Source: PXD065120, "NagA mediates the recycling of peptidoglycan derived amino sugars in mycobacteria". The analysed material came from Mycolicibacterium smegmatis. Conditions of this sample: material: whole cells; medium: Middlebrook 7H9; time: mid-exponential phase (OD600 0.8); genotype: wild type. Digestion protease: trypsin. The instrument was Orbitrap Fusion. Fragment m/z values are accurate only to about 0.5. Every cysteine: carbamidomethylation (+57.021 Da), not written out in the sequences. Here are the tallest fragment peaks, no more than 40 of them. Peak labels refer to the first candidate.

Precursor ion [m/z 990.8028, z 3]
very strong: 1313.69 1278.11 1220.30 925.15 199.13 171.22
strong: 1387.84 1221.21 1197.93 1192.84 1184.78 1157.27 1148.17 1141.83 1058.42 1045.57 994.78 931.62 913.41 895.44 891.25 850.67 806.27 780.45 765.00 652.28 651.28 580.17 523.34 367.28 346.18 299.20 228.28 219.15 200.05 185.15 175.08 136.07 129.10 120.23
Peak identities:
y4 523.34
y5 +G 580.17
y6 +A 651.28
y7 +E 780.45
y19++ 1148.17
y21++ +GS 1220.30
y24+++ +FAD 925.15
b2 +VV 199.13
b3 +F 346.18
b14++ 806.27
b23+++ 850.67
y1-H2O 129.10
a2 171.22
imm. F 120.23
imm. Y 136.07
Peptide: VVFADGSDEEYERLCAHLVEAGTFQK
Probability: 90%
Modified residues: only the fixed ones | Precursor mass error: +0.0 ppm | Bonds covered: 10 of 25 | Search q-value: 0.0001 | Source protein: Phosphoenolpyruvate carboxykinase [GTP] (pckG, A0QP32) | Position in protein: 35-60 | Organism: Mycolicibacterium smegmatis | Precursor neutral mass: 2969.387 Da | Order taken from the database: A4-D5, G6-S7, D8-L14, C15-V19, F24-K26